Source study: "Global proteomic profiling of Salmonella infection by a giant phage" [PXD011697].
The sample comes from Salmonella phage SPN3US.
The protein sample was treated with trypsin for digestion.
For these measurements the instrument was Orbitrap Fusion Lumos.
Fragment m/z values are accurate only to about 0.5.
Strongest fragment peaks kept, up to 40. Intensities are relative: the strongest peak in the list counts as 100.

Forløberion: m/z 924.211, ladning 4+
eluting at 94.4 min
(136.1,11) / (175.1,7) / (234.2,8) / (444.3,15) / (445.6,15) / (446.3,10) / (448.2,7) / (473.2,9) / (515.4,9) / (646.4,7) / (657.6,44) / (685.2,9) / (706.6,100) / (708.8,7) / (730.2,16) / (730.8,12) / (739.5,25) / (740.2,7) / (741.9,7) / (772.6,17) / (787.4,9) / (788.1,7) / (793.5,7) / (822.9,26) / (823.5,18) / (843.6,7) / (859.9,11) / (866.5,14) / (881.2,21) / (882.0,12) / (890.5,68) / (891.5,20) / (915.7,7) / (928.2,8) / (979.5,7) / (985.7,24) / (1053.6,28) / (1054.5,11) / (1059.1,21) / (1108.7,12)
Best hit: [Acetyl]-RGQDDAIMEQHHIAPIDM[Oxidation]VVVNLYPFAETVAR
Confidence in the match: 0.35
Observed mass: 3692.815 Da
Ions assigned: 136.1 -> immonium Y | 175.1 -> y1 | 446.3 -> y4 | 646.4 -> y6 | 657.6 -> b17+++ | 685.2 -> b6 | 706.6 -> b18+++ | 730.8 -> b12++ | 739.5 -> b19+++ | 740.2 -> y13++ | 772.6 -> b20+++ | 787.4 -> b13++ | 793.5 -> y7 | 822.9 -> b14++ | 843.6 -> b22+++ | 881.2 -> b23+++ | 890.5 -> y8 | 891.5 -> y8 iso1 | 928.2 -> b16++ | 985.7 -> b17++ | 1053.6 -> y9 | 1054.5 -> y9 iso1 | 1059.1 -> b18++ | 1108.7 -> b19++ or y20-H2O++